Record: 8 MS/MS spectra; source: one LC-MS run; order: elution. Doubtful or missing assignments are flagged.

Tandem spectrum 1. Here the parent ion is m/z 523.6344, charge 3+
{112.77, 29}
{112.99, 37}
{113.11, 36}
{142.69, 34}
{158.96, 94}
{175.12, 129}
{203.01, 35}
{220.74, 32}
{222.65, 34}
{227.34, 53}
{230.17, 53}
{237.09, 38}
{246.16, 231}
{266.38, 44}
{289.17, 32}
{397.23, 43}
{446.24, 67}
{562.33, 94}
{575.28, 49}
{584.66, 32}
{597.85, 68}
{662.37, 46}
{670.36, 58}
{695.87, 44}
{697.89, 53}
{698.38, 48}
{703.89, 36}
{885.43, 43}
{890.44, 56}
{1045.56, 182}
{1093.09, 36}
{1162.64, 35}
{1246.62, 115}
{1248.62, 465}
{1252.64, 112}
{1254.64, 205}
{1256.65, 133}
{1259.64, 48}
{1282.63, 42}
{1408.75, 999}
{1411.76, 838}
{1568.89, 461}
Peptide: [TMTpro]-QK[TMTpro]EEAEAR - 90%
Modified residues: a TMTpro tag on the N-terminus and a TMTpro tag on K2 | Calculated mass: 1567.8815 Da | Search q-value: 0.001 | Protein's organism: Rattus norvegicus | Order not fixed by the main ion series: Q1-E3
Peak annotations: p = 1568.89 | y2 = 246.16 | y1 = 175.12 | b4 2+ = 562.33 | b5 2+ = 597.85 | y4 = 446.24 | b7 2+ = 697.89 | y5 = 575.28 | b6 2+ = 662.37

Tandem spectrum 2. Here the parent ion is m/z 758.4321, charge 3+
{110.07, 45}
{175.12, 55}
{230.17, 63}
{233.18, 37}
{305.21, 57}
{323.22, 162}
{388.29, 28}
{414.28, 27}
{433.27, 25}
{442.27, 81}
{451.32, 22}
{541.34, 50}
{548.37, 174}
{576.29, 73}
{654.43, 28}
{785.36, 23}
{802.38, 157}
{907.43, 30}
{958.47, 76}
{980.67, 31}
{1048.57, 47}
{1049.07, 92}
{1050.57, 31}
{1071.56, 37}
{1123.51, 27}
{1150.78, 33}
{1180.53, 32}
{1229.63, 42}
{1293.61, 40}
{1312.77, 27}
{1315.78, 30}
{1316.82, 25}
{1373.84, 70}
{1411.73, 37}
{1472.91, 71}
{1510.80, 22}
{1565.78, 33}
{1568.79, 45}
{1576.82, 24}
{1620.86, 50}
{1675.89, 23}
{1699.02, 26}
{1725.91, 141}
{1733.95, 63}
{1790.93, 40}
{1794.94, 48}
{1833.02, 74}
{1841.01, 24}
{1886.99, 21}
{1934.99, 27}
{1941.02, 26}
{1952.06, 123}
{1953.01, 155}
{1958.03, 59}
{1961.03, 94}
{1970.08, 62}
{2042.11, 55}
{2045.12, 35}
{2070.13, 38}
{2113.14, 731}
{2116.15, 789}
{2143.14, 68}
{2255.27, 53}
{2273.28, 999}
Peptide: [TMTpro]-QEESESEGLK[TMTpro]PK[TMTpro] - 90%
Modified residues: a TMTpro tag on the N-terminus, a TMTpro tag on K10 and a TMTpro tag on K12 | Calculated mass: 2272.2732 Da | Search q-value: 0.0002 | Protein's organism: Rattus norvegicus | Order not fixed by the main ion series: E2-E5, S6-E7
Peak annotations: p = 2273.28 | y2 = 548.37 | b10 = 1725.91 | whole tag = 305.21 | b9 = 1293.61 | y5 = 1150.78 | b8 = 1180.53 | y3 = 980.67 | b5 = 907.43 | b7 = 1123.51 | b1 = 433.27 | y11 = 1841.01 | y1 = 451.32

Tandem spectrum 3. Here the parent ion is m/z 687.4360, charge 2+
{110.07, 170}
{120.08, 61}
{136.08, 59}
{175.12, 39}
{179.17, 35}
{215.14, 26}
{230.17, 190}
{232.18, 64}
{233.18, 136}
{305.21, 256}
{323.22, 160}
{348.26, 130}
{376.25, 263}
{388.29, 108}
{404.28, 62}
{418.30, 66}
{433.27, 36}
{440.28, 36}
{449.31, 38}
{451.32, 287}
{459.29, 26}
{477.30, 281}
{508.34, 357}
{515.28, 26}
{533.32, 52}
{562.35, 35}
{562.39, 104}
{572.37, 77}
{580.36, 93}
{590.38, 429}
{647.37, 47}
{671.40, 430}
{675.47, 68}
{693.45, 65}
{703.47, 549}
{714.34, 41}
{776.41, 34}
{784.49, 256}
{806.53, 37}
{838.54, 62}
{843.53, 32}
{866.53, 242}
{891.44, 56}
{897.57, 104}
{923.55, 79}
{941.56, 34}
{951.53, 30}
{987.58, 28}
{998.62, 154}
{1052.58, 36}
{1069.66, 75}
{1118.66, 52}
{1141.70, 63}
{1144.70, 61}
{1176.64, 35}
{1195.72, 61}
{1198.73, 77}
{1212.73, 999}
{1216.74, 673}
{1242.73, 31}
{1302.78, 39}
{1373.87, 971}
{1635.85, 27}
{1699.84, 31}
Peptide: [TMTpro]-ATLLYGK[TMTpro] - 99%
Modified residues: a TMTpro tag on the N-terminus and a TMTpro tag on K7 | Calculated mass: 1372.8575 Da | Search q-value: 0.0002 | Order not fixed by the main ion series: none
Peak annotations: p = 1373.87 | b4 = 703.47 | y3 = 671.40 | b3 = 590.38 | y2 = 508.34 | y1 = 451.32 | b2 = 477.30 | b1 = 376.25 | whole tag = 305.21 | y4 = 784.49 | b5 = 866.53 | y6 = 998.62 | a1 = 348.26 | y5 = 897.57 | a3 = 562.39 | b6 = 923.55 | b3-H2O = 572.37 | a4 = 675.47 | a5 = 838.54 | Imm-Y = 136.08 | a2 = 449.31 | b2-H2O = 459.29 | TL internal = 215.14

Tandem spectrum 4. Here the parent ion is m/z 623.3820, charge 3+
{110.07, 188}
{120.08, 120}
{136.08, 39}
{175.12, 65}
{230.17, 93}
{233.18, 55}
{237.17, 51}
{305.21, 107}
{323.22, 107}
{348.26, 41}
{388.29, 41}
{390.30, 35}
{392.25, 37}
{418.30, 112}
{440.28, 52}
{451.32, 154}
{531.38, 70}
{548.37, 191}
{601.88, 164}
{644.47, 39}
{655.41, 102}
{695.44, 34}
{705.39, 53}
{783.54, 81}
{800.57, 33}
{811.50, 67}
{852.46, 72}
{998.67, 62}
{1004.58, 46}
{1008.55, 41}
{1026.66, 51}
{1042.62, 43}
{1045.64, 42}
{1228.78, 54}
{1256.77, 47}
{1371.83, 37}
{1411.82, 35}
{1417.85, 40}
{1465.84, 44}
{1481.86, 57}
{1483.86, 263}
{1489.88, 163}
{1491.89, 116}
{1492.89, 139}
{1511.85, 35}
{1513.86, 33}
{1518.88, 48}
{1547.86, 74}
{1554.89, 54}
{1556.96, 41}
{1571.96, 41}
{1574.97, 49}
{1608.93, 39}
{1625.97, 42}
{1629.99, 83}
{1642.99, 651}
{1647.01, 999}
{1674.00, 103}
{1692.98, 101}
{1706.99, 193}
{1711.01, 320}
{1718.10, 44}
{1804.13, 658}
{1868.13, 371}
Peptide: [TMTpro]-ILIRPEM[Oxidation]FPK[TMTpro] - 90%
Modified residues: a TMTpro tag on the N-terminus, oxidation on M7 and a TMTpro tag on K10 | Calculated mass: 1867.1251 Da | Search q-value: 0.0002 | Protein's organism: Rattus norvegicus | Order not fixed by the main ion series: P5-E6
Peak annotations: p = 1868.13 | y2 = 548.37 | y1 = 451.32 | Imm-F = 120.08 | b1 = 418.30 | whole tag = 305.21 | b4-NH3 = 783.54 | b2 = 531.38 | a6 = 998.67 | b6 = 1026.66 | b8-CH4SO = 1256.77 | y6-CH4SO = 1004.58 | b3 = 644.47 | a1 = 390.30 | y3 = 695.44 | b4 = 800.57

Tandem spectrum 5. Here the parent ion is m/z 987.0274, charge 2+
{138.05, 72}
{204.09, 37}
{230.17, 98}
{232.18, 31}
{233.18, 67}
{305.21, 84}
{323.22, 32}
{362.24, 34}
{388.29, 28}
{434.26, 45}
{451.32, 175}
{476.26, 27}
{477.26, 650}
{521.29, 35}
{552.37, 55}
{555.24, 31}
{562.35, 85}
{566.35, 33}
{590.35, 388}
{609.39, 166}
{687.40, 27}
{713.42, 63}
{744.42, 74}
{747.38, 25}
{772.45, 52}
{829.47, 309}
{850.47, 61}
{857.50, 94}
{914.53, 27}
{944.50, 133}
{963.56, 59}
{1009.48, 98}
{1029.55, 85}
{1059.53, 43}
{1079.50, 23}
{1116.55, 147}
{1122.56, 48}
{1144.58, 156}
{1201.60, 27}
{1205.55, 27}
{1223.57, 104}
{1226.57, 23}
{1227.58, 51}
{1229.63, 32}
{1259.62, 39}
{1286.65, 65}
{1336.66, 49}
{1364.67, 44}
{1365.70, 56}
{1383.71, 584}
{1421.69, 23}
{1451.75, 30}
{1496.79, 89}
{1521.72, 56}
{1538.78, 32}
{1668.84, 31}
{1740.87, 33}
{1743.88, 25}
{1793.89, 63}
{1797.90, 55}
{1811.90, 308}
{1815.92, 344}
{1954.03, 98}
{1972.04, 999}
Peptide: [TMTpro]-GDIPGLGDDGYGTK[TMTpro] - 99%
Modified residues: a TMTpro tag on the N-terminus and a TMTpro tag on K14 | Calculated mass: 1972.0399 Da | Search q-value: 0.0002 | Protein's organism: Rattus norvegicus | Order not fixed by the main ion series: none
Peak annotations: b2 = 477.26 | y11 = 1383.71 | b3 = 590.35 | y5 = 829.47 | y1 = 451.32 | y3 = 609.39 | b9 = 1144.58 | y8 = 1116.55 | y6 = 944.50 | b6 = 857.50 | y12 = 1496.79 | a3 = 562.35 | b8 = 1029.55 | whole tag = 305.21 | b5 = 744.42 | y10 = 1286.65 | y11-H2O = 1365.70 | y2 = 552.37 | y4 = 772.45 | a11 = 1336.66 | b11 = 1364.67 | y7 = 1059.53 | b1 = 362.24 | y9 = 1229.63 | PGLGDD internal = 555.24 | b10 = 1201.60 | b4 = 687.40 | b7 = 914.53 | b12 = 1421.69

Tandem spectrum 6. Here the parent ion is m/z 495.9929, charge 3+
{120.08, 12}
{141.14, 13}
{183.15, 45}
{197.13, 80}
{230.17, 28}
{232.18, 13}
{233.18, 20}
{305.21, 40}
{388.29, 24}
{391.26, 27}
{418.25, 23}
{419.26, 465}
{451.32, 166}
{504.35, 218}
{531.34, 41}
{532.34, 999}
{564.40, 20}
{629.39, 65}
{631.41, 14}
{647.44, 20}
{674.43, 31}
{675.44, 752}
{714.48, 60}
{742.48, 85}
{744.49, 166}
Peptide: [TMTpro]-NILPRHK[TMTpro] - 40%; or [TMTpro]-RAPLRHK[TMTpro] - 20%
Peak annotations (best match): b2 = 532.34 | b1 = 419.26 | a2 = 504.35 | y1 = 451.32 | b4 = 742.48 | a4 = 714.48 | whole tag = 305.21 | a1 = 391.26

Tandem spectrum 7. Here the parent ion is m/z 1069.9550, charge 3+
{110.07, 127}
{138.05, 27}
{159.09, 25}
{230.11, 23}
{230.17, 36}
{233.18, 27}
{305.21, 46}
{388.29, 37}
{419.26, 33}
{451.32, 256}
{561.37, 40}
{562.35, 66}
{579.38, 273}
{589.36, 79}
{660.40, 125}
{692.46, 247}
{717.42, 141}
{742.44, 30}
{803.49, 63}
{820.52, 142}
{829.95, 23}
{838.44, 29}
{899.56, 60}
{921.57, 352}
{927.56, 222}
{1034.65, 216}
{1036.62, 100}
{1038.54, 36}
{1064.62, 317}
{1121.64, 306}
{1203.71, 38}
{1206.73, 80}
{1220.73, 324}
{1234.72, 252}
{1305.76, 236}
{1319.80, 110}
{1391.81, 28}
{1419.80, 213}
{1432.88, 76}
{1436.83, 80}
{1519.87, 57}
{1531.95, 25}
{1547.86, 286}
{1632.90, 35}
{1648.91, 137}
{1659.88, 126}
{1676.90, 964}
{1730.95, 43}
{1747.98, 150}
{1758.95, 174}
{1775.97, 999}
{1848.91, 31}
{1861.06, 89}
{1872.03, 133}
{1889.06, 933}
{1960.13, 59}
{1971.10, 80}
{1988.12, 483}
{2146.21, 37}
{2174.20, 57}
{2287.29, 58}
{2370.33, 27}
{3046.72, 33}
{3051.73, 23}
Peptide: [TMTpro]-NGLAGPLHGLANQEVLVWLTQLQK[TMTpro] - 99%
Modified residues: a TMTpro tag on the N-terminus and a TMTpro tag on K24 | Calculated mass: 3206.8425 Da | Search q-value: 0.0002 | Order not fixed by the main ion series: G2-L3, P6-L7
Peak annotations: b15 = 1775.97 | b14 = 1676.90 | b16 = 1889.06 | b17 = 1988.12 | y5 = 921.57 | y7 = 1220.73 | b8 = 1064.62 | b9 = 1121.64 | b13 = 1547.86 | y2 = 579.38 | y1 = 451.32 | b10 = 1234.72 | y3 = 692.46 | b11 = 1305.76 | b7 = 927.56 | y6 = 1034.65 | b12 = 1419.80 | b15-NH3 = 1758.95 | a15 = 1747.98 | y4 = 820.52 | b5 = 717.42 | a14 = 1648.91 | b16-NH3 = 1872.03 | Imm-H = 110.07 | b14-NH3 = 1659.88 | b4 = 660.40 | y8 = 1319.80 | a8 = 1036.62 | a16 = 1861.06 | a10 = 1206.73 | b17-NH3 = 1971.10 | b3 = 589.36 | y9 = 1432.88 | y2-NH3 = 562.35 | y4-NH3 = 803.49 | a7 = 899.56 | a17 = 1960.13 | b19 = 2287.29 | a13 = 1519.87 | b18 = 2174.20 | whole tag = 305.21 | a3 = 561.37 | y7-NH3 = 1203.71 | a18 = 2146.21 | b1 = 419.26 | a12 = 1391.81 | b20-H2O = 2370.33 | y10 = 1531.95 | Imm-W = 159.09 | b14-H2O 2+ = 829.95 | TQ internal = 230.11

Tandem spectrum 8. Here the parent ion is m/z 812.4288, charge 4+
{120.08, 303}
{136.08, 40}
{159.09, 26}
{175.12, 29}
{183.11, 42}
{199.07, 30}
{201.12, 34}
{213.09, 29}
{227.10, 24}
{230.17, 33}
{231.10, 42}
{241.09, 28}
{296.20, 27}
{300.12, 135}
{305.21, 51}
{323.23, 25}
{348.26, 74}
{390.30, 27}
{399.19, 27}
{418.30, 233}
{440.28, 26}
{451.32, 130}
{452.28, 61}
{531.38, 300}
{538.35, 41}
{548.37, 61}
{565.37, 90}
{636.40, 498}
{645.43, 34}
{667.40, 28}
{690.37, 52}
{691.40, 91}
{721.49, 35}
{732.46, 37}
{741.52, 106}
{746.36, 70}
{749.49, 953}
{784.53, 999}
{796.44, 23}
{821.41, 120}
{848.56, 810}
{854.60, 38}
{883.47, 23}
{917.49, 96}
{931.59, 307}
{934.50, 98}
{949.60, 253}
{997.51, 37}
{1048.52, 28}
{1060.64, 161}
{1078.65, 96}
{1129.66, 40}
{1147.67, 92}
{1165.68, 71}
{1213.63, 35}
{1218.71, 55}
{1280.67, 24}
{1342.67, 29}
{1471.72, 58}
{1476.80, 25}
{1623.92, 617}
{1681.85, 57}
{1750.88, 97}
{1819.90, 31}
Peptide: [TMTpro]-VTGEPEMIGTEVISEFLINSEESK[TMTpro] - 90%
Modified residues: a TMTpro tag on the N-terminus and a TMTpro tag on K24 | Calculated mass: 3245.6874 Da | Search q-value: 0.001 | Protein's organism: Rattus norvegicus | Order not fixed by the main ion series: V1-E4, P5-E6, M7-I18
Peak annotations: Imm-F = 120.08 | y1 = 451.32 | b6 = 917.49 | b4 = 691.40 | whole tag = 305.21 | y2 = 538.35 | y6 = 997.51 | y3 = 667.40 | y4 = 796.44 | y5 = 883.47

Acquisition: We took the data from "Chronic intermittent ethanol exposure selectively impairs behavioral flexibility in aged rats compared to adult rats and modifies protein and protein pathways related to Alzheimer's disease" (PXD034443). The biological material was derived from Rattus norvegicus. Experimental condition: material: hippocampus; time: aged (70 weeks old at start); tmt mix: ethanol gavage and water gavage rats; fraction: 20. The protease used was trypsin. Instrument of acquisition: Q Exactive HF.